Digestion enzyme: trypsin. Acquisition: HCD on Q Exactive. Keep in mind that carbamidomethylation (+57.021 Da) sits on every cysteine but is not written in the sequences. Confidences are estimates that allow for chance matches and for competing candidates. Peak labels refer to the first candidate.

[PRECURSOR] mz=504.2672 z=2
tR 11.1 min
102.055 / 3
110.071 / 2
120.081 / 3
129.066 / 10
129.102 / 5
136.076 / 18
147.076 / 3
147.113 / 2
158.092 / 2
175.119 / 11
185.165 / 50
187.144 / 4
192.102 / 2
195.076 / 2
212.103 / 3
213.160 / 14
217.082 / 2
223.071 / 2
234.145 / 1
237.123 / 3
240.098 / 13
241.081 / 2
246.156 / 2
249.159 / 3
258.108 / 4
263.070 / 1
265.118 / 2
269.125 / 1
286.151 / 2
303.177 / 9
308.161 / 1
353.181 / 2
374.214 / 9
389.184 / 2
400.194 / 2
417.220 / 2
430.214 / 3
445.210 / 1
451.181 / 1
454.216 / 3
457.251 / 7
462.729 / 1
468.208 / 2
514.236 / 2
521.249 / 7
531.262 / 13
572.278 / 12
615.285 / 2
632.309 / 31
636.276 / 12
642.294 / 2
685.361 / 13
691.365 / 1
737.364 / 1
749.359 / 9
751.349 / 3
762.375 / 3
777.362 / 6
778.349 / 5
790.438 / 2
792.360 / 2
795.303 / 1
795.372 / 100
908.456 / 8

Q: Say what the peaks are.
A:
imm(Y) 136.076
y1-17 158.092
y1 175.119
a2 185.165
b2 213.160
internal YT-28 237.123
internal YT 265.118
y2-17 286.151
y2 303.177
y6-18(2+) 389.184
y3-17 400.194
y3 417.220
y4-17 514.236
y4 531.262
y5-17 615.285
y5 632.309
y6-18 777.362
y6-17 778.349
y6 795.372
y7 908.456

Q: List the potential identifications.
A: VIYTNNQR (secure, 99%)

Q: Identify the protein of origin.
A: Plasmalemma vesicle-associated protein (PLVAP, Q9BX97), residues 124 to 131.